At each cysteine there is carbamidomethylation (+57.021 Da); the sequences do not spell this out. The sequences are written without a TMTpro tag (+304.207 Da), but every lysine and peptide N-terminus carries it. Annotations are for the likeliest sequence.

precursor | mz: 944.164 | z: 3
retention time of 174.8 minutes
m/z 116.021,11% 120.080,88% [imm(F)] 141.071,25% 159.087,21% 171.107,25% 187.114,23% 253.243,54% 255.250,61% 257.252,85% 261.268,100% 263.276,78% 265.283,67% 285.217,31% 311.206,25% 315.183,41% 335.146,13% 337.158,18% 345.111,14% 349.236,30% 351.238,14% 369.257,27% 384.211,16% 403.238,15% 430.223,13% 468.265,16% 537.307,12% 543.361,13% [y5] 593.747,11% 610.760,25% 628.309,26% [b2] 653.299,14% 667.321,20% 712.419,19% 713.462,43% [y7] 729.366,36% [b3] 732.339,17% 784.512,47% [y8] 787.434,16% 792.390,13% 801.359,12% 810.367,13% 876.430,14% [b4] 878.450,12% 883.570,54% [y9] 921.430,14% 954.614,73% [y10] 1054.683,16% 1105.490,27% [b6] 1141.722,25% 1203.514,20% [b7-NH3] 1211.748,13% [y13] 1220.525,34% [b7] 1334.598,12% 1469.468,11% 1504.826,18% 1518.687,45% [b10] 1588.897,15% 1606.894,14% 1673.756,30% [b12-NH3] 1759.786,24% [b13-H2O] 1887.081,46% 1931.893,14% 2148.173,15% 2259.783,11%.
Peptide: YCTFNDDIQGTASVAVAGLLAALR, 99%
PTMs: only the fixed ones
Chemical formula: C118[13C]7H201N31[15N]2O39S
Calculated mass: 2829.4656 Da
Backbone bonds with an ion: 12 of 23
Measured neutral mass: 2829.470 Da
Order not shown by the fragments: Y1-C2, N5-D6, I8-G10, A12-V14, G18-L19, L20-R24

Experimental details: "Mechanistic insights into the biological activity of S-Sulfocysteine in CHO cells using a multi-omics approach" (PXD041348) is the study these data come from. The sample originates from Cricetulus griseus. enzyme=trypsin. Measured on timsTOF Pro.